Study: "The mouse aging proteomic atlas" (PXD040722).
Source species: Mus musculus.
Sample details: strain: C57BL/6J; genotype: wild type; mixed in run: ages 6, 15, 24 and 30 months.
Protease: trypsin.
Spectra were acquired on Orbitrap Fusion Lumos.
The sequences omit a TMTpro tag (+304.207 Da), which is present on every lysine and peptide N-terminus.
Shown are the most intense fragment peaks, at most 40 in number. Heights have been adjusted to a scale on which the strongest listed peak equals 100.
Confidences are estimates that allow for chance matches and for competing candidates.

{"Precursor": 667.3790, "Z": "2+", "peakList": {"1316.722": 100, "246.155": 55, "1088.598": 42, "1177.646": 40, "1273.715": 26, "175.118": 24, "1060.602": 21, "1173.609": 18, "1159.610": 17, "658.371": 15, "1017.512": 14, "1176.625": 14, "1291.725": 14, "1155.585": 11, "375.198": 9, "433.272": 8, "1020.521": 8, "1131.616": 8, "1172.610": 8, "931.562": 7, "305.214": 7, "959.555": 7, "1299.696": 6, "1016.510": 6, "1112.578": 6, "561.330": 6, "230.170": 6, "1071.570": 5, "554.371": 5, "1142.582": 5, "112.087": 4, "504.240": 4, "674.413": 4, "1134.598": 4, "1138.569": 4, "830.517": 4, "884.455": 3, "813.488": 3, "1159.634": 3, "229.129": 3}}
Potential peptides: {"QQLREEAR": "99%"}
Modified residues: only the fixed ones
Matched intensity: 42%
Bonds covered: 7 of 7
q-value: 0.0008
Measured neutral mass: 1332.743 Da
Peak labels: 112.087 = Imm-R-NH3 | 175.118 = y1 | 229.129 = y2-NH3 | 246.155 = y2 | 305.214 = intact tag | 375.198 = y3 | 433.272 = b1 | 504.240 = y4 | 561.330 = b2 | 658.371 = precursor-H2O^2 | 674.413 = b3 | 813.488 = b4-NH3 | 830.517 = b4 | 884.455 = y7-NH3 | 931.562 = a5 | 959.555 = b5 | 1060.602 = a6 | 1071.570 = b6-NH3 | 1088.598 = b6 | 1159.634 = b7